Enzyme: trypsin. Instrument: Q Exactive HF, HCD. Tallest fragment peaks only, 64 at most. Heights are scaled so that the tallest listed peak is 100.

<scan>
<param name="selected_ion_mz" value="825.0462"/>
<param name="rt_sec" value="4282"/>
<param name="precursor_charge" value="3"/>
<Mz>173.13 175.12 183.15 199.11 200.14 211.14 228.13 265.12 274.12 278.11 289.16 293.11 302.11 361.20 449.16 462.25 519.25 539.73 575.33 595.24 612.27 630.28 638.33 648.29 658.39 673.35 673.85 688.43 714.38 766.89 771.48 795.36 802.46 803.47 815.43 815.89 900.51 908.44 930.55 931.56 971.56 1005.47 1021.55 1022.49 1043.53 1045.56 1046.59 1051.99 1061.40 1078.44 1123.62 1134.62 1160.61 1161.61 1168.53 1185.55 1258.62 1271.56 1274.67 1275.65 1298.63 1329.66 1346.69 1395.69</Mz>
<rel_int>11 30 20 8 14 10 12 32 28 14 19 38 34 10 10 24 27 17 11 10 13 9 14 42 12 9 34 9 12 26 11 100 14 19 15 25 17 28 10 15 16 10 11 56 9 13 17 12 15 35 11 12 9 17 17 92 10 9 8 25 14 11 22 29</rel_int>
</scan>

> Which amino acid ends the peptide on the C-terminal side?
R, arginine.

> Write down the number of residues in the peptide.
The peptide has 21 residues.

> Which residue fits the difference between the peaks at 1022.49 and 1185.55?
The spacing comes out at 163.06. That corresponds to tyrosine (Y), residue mass 163.06.

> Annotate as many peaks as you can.
y1 (175.12), int(PI-CO) (183.15), int(PT) (199.11), int(NL-CO) (200.14), int(PI) (211.14), int(NL) (228.13), a2 (265.12), int(YN) (278.11), y2 (289.16), b2 (293.11), b4-H2O (449.16), y4 (519.25), int(PTANNN) (612.27), y5-H2O (630.28), y5 (648.29), y6 (795.36), y7 (908.44), y8-NH3 (1005.47), y8 (1022.49), b10 (1078.44), y9-NH3 (1168.53), y9 (1185.55), b12-NH3 (1271.56), y10 (1298.63), y11 (1395.69)

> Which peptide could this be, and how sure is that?
YESSPTANNNPIYNLFETENR
Confidence in the match: 0.99
Also possible: nothing close